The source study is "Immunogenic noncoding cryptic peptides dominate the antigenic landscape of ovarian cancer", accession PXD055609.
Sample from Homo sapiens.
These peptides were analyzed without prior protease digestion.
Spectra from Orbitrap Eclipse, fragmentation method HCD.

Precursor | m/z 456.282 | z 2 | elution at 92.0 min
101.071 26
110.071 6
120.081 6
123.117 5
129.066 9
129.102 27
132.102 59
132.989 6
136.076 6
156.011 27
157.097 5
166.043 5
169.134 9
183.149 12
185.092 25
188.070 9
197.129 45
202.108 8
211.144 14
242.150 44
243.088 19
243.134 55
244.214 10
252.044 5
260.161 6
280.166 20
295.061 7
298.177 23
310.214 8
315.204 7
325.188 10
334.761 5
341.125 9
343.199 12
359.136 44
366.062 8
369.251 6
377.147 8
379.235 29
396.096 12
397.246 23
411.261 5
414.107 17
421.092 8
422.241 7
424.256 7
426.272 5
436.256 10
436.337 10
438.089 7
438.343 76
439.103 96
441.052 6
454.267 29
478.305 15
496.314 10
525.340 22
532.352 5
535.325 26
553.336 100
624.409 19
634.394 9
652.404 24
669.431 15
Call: VPLSVGVQL 99%
Modifications: none
Formula: C42H74N10O12
Calculated mass: 910.5488 Da
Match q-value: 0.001
Measured neutral mass: 910.549 Da
Order not shown by the fragments: V1-P2
Peak annotations: imm(Q) 101.071, y1 132.102, a2 169.134, b2 197.129, y2-H2O 242.150, y2-NH3 243.134, y2 260.161, internal PLS-H2O 280.166, internal PLS 298.177, b3 310.214, internal SVGV 343.199, a4 369.251, b4-H2O 379.235, b4 397.246, internal PLSVG 454.267, b5-H2O 478.305, b5 496.314, a6 525.340, b6-H2O 535.325, b6 553.336, a7 624.409, b7-H2O 634.394, b7 652.404